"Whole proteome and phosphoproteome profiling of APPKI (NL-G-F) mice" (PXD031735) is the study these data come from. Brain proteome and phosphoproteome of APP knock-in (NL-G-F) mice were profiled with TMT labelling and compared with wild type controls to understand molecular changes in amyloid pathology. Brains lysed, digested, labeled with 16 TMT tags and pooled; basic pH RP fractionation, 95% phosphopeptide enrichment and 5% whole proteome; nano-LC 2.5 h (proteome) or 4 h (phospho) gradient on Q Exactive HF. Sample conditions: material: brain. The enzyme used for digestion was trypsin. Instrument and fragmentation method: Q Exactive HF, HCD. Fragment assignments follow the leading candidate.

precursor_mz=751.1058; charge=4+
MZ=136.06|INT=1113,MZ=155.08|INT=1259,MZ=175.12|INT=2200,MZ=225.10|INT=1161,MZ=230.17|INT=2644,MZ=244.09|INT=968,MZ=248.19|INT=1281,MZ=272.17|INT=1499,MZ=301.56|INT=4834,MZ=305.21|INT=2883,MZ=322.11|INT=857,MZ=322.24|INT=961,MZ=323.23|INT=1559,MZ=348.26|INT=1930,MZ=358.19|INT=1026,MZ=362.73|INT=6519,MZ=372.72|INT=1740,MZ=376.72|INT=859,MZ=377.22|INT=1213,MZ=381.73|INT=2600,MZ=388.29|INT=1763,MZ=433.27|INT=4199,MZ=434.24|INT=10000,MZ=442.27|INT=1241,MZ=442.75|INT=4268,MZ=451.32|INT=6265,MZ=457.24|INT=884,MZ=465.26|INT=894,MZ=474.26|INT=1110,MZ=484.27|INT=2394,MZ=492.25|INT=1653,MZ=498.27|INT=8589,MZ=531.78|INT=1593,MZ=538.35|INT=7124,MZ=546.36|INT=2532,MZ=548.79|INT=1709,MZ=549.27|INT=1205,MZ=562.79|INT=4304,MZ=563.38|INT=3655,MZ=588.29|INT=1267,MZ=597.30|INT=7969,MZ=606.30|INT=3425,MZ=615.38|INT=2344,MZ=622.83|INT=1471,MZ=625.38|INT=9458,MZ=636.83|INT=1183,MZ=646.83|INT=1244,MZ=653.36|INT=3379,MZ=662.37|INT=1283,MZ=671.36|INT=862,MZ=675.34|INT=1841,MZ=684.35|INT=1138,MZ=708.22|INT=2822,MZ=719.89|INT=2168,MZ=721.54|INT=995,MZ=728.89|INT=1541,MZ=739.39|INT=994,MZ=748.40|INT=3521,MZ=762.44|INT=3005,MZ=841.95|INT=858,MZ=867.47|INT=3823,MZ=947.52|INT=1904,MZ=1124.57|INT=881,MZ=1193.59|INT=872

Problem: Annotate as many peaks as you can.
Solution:
451.32  y(1) +K(tmtpro)
538.35  y(2) +S
625.38  y(3) +S
762.44  y(4) +H
381.73  y(4)++
947.52  y(6) +GQ
474.26  y(6)++
531.78  y(7)++ +D
433.27  b(1) +(tmtpro)-Q
546.36  b(2) +L
372.72  y(4)-H2O++
465.26  y(6)-H2O++
622.83  y(9)-H3PO4++
671.36  y(10)-H3PO4++
719.89  y(11)-H3PO4++
748.40  y(12)-H3PO4++
615.38  b(3)-H3PO4
376.72  b(4)-H3PO4++
867.47  b(5)-H3PO4
434.24  b(5)-H3PO4++
498.27  b(6)-H3PO4++
1124.57  b(7)-H3PO4
562.79  b(7)-H3PO4++
606.30  b(8)-H3PO4++
684.35  b(10)-H3PO4++
155.08  internal GP
225.10  internal HS
244.09  internal DQ
305.21  cleaved tag

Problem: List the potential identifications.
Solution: (tmtpro)-QLS(ph)HDQESVGPPS(ph)LDGQHSSK(tmtpro) (prob. 99%)

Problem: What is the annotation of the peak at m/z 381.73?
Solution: The peak at m/z 381.73 belongs to y(4)++, i.e. the last 4 residues (HSSK), charge 2+.

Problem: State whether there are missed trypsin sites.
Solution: No.